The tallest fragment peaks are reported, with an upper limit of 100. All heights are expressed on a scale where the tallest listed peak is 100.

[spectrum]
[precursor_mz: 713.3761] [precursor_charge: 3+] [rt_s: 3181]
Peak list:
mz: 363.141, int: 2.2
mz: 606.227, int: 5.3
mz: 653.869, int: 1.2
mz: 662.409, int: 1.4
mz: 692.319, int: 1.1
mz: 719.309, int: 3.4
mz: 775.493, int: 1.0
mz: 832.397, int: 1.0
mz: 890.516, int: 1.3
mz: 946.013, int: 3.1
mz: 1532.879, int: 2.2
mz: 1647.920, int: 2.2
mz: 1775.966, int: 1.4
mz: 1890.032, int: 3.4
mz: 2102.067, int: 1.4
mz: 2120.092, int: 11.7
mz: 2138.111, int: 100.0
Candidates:
1) [-17.0265]-QHNQDLINSSKDLTVLTTK 0.99
Elemental formula: C91H152N26O33
Calculated mass: 2137.1015 Da
Precursor error: +2.3 ppm
Explained intensity: 88%
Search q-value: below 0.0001
Explained peaks: 2138.111 is prec; 606.227 is b5; 719.309 is b6; 1890.032 is y17; 363.141 is b3; 1532.879 is y14; 1647.920 is y15; 662.409 is y6; 1775.966 is y16; 890.516 is y8; 653.869 is y12^2; 832.397 is b7; 775.493 is y7

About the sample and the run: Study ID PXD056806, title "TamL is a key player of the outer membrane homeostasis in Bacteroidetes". Sample: Flavobacterium johnsoniae. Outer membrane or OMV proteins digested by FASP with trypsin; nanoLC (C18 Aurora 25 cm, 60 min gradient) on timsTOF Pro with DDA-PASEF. The sample: medium: CYE medium. Cleaved with trypsin. The mass spectrometer used for acquisition was timsTOF Pro.